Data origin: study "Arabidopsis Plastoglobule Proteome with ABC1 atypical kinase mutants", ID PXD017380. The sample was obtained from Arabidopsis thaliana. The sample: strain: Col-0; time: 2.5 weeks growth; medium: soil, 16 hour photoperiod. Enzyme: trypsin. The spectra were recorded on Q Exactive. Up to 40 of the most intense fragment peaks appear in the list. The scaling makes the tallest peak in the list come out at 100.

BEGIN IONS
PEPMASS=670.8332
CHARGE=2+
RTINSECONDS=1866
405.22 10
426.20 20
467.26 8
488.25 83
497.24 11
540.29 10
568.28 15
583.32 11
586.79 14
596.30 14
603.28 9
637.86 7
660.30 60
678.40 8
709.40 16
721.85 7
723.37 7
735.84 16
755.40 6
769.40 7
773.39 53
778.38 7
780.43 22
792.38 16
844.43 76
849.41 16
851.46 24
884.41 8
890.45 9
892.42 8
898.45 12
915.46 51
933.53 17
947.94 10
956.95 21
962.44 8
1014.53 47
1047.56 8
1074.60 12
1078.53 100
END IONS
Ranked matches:
1) YVYAAIGDPM(+15.99)PK (prob. 0.99)
Modified residues: oxidation on M10; Calculated monoisotopic mass: 1339.6482 Da; Matched intensity: 64%; Bonds covered: 7 of 11; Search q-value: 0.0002; Precursor neutral mass: 1339.652 Da
Ions assigned: 488.25: y4, 603.28: y5, 660.30: y6, 773.39: y7, 844.43: y8, 915.46: y9, 1078.53: y10, 497.24: b4, 568.28: b5, 596.30: y6-CH4SO, 780.43: y8-CH4SO, 1014.53: y10-CH4SO, 540.29: a5